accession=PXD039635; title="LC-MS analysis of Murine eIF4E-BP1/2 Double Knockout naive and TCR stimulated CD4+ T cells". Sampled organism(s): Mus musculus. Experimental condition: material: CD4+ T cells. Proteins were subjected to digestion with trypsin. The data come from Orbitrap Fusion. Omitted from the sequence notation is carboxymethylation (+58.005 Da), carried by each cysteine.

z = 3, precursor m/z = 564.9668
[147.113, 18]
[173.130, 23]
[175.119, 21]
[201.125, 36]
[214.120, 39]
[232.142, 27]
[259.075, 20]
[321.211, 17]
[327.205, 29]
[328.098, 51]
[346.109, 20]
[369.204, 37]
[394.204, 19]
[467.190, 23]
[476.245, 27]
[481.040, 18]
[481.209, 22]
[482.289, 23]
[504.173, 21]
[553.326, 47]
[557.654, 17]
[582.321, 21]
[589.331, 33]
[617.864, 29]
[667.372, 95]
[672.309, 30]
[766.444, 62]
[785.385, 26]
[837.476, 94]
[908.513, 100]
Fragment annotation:
| m/z | ion |
|---|---|
| 175.119 | y1 |
| 232.142 | y2 |
| 369.204 | y3 |
| 482.289 | y4 |
| 553.326 | y5 |
| 667.372 | y6 |
| 766.444 | y7 |
| 837.476 | y8 |
| 908.513 | y9 |
| 617.864 | y13^2+ |
| 259.075 | b2 |
| 346.109 | b3 |
| 672.309 | b7 |
| 785.385 | b8 |
| 328.098 | b3-H2O |
| 173.130 | int. SI-CO |
| 201.125 | int. SI |
| 214.120 | int. VN |
| 327.205 | int. IAAA |
Best match: CPSIAAAIAAVNALHGR
Confidence: 0.99
Mods: only the fixed ones
Mass error: +0.5 ppm
Matched intensity: 77%
Cleavages seen: 13 of 16
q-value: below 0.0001